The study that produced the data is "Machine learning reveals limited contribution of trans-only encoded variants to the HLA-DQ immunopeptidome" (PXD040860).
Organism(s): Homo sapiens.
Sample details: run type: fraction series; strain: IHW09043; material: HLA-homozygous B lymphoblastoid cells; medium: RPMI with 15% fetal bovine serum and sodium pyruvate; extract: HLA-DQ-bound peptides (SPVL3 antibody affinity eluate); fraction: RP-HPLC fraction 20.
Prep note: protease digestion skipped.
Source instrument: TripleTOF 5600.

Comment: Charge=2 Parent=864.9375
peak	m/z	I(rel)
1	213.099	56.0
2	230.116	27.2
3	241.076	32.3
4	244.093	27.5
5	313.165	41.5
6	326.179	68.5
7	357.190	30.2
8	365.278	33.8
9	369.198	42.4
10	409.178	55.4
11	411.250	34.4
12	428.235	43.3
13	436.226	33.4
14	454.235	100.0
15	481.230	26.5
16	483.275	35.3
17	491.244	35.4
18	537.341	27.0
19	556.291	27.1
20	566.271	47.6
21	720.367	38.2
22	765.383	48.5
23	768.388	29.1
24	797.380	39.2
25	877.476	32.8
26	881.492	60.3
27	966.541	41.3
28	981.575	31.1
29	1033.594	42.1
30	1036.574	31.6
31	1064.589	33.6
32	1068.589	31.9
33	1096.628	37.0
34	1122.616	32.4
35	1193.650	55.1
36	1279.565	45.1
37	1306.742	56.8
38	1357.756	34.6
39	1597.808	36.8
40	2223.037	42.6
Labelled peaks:
ion	m/z
b12	1306.742
b11	1193.650
b10	1122.616
Call: LPDLQEGKIQAISDSD
Confidence in the match: low, 60%
Runners-up: none